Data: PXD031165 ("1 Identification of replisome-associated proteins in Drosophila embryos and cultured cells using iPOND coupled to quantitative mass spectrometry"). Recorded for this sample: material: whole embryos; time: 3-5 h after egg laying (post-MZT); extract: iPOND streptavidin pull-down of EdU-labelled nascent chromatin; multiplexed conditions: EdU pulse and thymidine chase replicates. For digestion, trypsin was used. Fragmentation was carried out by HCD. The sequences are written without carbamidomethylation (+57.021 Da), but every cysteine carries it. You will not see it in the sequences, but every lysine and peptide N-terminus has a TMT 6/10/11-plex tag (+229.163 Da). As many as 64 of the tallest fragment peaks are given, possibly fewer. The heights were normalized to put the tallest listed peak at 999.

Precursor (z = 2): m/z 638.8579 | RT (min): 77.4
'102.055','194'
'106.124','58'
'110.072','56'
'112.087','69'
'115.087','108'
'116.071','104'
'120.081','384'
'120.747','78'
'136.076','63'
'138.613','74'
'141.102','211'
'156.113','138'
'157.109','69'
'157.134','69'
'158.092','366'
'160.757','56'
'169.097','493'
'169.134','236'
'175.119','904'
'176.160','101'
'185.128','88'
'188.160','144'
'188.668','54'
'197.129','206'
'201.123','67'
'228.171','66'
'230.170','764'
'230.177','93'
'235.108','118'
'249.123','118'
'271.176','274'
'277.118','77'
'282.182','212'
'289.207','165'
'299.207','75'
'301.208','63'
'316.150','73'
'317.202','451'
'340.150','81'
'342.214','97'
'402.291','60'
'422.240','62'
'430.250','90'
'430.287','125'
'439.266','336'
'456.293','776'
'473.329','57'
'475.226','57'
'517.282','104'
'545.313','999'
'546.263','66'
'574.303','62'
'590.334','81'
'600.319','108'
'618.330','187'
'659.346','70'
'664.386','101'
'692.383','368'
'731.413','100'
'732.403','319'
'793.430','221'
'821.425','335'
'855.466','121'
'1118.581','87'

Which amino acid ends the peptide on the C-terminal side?
Arginine (R)

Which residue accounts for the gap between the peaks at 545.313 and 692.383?
The residue matching the gap of 147.070 is phenylalanine (F), residue mass 147.068.

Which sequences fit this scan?
SLDFEPALR 99%

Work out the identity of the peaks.
545.313 b3, 175.119 y1, 456.293 y4, 230.170 intact tag, 169.097 internal PA, 317.202 b1, 120.081 immonium F, 692.383 b4, 158.092 y1-NH3, 439.266 y4-NH3, 821.425 b5, 732.403 y6, 271.176 y2-NH3, 793.430 a5, 282.182 internal PAL, 141.102 internal PA-CO, 102.055 immonium E, 289.207 a1, 430.287 b2, 249.123 internal FE-CO, 664.386 a4, 342.214 y3-NH3, 185.128 internal AL, 277.118 internal FE, 157.109 y1-H2O, 112.087 immonium R-NH3, 157.134 internal AL-CO, 402.291 a2

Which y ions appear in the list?
y1, y4 and y6.

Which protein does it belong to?
Enhanced level of genomic instability 1 (elg1, Q86BP6), residues 1092 to 1100.